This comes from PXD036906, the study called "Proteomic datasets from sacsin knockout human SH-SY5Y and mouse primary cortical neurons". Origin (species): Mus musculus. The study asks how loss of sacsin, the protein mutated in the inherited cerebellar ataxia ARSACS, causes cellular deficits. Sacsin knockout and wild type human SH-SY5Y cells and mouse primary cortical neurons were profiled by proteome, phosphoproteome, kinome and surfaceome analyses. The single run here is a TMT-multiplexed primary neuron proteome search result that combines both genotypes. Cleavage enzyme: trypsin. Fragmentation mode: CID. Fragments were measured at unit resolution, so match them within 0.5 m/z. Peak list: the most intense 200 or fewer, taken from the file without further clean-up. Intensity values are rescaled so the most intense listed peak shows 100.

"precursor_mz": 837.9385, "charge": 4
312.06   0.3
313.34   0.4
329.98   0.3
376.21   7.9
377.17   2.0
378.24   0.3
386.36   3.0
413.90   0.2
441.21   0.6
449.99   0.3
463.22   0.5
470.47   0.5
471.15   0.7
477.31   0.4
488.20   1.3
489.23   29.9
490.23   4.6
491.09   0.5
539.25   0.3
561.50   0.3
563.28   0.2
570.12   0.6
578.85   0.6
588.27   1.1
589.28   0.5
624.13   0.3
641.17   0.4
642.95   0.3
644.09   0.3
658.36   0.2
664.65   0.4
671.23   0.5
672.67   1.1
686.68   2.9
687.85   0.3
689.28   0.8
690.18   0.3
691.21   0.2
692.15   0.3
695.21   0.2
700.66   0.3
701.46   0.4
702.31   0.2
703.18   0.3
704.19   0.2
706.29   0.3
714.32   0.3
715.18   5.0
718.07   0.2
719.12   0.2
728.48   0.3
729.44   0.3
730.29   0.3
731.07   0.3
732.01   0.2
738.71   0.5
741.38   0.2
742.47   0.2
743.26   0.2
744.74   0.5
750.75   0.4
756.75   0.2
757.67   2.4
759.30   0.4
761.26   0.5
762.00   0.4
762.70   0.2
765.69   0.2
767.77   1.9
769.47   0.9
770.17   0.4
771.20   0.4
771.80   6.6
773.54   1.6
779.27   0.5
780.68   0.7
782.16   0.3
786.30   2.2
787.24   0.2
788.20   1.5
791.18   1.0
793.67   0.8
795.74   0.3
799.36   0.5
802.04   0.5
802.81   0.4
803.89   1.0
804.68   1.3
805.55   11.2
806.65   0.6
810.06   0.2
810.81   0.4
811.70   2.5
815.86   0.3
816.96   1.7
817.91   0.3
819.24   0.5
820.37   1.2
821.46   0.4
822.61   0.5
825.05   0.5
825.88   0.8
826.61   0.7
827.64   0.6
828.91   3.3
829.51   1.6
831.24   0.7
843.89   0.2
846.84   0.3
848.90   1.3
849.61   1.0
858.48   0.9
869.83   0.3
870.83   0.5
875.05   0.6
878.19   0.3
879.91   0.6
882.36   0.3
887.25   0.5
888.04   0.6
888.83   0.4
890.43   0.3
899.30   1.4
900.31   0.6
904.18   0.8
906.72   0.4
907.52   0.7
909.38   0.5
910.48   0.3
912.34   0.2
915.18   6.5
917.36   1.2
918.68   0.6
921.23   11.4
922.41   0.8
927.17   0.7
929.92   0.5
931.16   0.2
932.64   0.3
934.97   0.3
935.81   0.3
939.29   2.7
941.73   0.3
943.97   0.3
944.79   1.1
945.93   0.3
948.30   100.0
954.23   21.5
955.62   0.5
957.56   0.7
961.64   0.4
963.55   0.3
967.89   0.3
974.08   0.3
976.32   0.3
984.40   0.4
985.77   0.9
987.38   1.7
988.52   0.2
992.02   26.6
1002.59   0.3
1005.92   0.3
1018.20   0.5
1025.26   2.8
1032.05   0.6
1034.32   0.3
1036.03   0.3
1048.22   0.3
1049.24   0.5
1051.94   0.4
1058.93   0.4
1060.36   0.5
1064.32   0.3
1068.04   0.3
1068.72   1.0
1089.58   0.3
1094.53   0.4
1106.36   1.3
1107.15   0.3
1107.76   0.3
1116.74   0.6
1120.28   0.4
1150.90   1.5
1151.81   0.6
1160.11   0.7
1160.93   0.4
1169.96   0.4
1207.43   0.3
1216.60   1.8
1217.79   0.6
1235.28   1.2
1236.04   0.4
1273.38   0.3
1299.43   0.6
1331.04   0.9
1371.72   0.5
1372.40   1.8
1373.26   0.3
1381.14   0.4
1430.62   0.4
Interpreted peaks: y1+ +K(+229.16) 376.21 | y2+ +L 489.23 | b3++ +(+229.16)-K(+229.16)AI 386.36 | y5-H2O+ 786.30 | y1+ M+1 377.17 | y2+ M+1 490.23 | y5-H2O+ M+1 787.24
Peptide candidates:
* (+229.16)-K(+229.16)AIPAGC(+57.02)GDEEEEEEESILDTVLK(+229.16)	90%
PTMs: a TMT 6/10/11-plex tag on the N-terminus, a TMT 6/10/11-plex tag on K1, carbamidomethylation on C7 and a TMT 6/10/11-plex tag on K24; Formula: C135[13C]12H241N30[15N]3O52S; Mass error: -0.4 ppm; Backbone bonds with an ion: 3 of 23; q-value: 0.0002; Protein match: Complexin-2 (Cplx2, P84086); Species: Mus musculus